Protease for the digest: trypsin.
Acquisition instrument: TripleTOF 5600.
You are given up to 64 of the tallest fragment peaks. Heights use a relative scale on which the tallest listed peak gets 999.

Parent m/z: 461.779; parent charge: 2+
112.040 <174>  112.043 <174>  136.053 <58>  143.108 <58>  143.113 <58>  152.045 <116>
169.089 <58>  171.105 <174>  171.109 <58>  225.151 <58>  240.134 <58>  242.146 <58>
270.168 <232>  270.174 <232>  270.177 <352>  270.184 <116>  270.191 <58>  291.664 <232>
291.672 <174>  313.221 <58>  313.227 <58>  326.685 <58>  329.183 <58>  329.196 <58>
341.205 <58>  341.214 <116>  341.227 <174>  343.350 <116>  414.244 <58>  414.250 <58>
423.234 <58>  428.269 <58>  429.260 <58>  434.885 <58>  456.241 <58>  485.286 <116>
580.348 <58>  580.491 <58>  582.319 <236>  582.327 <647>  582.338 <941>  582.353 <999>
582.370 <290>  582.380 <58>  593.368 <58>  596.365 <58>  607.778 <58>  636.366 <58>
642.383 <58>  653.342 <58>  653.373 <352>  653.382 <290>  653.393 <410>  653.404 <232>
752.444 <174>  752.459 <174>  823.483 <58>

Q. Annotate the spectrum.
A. 414.244 -> y4; 485.286 -> y5 +A; 582.338 -> y6 +P; 291.672 -> y6++; 653.373 -> y7 +A; 752.444 -> y8 +V; 823.483 -> y9 +A; 270.184 -> b3 +VAV; 341.214 -> b4 +A; 580.348 -> b7 +PAA; 313.227 -> a4; 240.134 -> int. APA

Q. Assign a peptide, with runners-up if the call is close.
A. VAVAPAAPAR
Match probability: 99%
Close rivals: none close

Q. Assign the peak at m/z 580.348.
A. You are looking at b7 at m/z 580.348, which corresponds to the first 7 residues (VAVAPAA), charge 1+.